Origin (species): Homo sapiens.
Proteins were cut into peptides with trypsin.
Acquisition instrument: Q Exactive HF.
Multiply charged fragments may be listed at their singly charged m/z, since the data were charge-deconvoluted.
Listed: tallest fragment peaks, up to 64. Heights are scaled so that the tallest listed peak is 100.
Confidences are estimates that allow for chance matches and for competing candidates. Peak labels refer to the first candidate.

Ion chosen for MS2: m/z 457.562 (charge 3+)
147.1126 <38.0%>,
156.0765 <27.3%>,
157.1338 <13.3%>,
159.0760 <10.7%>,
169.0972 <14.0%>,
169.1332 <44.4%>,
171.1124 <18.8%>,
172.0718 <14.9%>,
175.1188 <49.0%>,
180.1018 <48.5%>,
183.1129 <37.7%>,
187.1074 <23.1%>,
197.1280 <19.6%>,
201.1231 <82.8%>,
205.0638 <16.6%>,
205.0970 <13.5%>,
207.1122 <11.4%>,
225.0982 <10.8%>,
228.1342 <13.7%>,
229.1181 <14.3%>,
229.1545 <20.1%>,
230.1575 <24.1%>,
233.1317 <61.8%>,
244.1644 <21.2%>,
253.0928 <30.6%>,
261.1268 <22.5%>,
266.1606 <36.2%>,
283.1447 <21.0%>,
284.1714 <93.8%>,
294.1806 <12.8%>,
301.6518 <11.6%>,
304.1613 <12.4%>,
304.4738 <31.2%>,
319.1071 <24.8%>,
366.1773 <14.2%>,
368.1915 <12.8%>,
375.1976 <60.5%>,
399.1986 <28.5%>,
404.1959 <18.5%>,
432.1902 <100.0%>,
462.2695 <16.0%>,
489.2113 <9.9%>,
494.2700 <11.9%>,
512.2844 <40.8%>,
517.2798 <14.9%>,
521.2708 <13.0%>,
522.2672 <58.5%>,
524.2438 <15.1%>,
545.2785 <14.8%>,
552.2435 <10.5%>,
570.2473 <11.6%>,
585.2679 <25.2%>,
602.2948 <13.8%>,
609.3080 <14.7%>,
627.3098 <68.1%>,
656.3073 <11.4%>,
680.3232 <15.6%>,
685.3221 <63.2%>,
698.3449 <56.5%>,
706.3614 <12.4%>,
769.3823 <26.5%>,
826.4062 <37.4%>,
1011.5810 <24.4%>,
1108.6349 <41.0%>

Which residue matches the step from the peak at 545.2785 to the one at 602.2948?
With a residue mass of 57.0215, glycine (G) matches the gap of 57.0163.

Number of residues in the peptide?
It contains 13 residues.

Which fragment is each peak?
147.1126 y1 +K, 284.1714 y2 +H, 399.1986 y3 +D, 512.2844 y4 +I, 627.3098 y5 +D, 698.3449 y6 +A, 769.3823 y7 +A, 826.4062 y8 +G, 261.1268 b2 +IM(ox), 432.1902 b4 +GN, 545.2785 b5 +L, 602.2948 b6 +G, 266.1606 y2-H2O, 494.2700 y4-H2O, 197.1280 b2-CH4SO, 368.1915 b4-CH4SO, 585.2679 b6-NH3, 656.3073 b7-NH3, 233.1317 a2, 404.1959 a4, 517.2798 a5, 319.1071 int M(ox)GN, 366.1773 int IDH

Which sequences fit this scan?
* IM(ox)GNLGAADIDHK, probability 0.99

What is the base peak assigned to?
At m/z 432.1902: b4, corresponding to the first 4 residues (IMGN), charge 1+.

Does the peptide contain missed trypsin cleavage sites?
Missed sites: 0.

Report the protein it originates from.
Splicing factor 3B subunit 1 (SF3B1, O75533), residues 875 to 887.

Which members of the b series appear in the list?
b2, b4, b5 and b6.